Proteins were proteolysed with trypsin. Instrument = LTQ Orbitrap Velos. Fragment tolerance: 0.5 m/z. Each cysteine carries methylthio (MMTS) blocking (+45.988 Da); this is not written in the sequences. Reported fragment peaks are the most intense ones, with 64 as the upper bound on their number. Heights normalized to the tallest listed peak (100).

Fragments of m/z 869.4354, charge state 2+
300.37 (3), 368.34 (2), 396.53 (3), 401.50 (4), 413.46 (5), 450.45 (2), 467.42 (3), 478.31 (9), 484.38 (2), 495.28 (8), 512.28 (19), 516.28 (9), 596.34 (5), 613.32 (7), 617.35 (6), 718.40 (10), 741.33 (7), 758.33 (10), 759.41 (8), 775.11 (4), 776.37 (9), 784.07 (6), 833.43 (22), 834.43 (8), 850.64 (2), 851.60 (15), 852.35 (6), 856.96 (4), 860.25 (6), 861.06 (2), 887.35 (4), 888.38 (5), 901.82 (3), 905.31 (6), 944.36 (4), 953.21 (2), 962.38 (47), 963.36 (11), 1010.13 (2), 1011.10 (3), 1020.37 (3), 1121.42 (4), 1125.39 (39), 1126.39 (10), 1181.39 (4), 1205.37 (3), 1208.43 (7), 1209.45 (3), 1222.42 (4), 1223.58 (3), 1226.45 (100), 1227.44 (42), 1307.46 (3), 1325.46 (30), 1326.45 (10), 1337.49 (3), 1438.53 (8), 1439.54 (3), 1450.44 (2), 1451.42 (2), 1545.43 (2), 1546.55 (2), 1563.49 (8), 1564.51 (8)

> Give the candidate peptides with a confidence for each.
GNQLVTYEDTTDLLR
Confidence in the match: 99%
Other possibilities: -

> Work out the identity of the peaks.
516.28 [y4], 617.35 [y5], 718.40 [y6], 833.43 [y7], 962.38 [y8], 1125.39 [y9], 1226.45 [y10], 1325.46 [y11], 1438.53 [y12], 784.07 [y13++], 512.28 [b5], 613.32 [b6], 776.37 [b7], 905.31 [b8], 1020.37 [b9], 1121.42 [b10], 1222.42 [b11], 1337.49 [b12], 1450.44 [b13], 944.36 [y8-H2O], 1208.43 [y10-H2O], 1307.46 [y11-H2O], 495.28 [b5-NH3], 596.34 [b6-NH3], 758.33 [b7-H2O], 887.35 [b8-H2O], 888.38 [b8-NH3], 1205.37 [b11-NH3], 1546.55 [b14-NH3], 834.43 [y7 13C], 963.36 [y8 13C], 1126.39 [y9 13C], 1223.58 [b11 13C], 1227.44 [y10 13C], 1326.45 [y11 13C], 1439.54 [y12 13C], 1451.42 [b13 13C]

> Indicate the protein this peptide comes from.
Chitinase-like protein (A0A8K1P6N2), residues 346 to 360; it is shared, with other genes numbering 1.

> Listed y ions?
y4, y5, y6, y7, y8, y9, y10, y11, y12 and y13.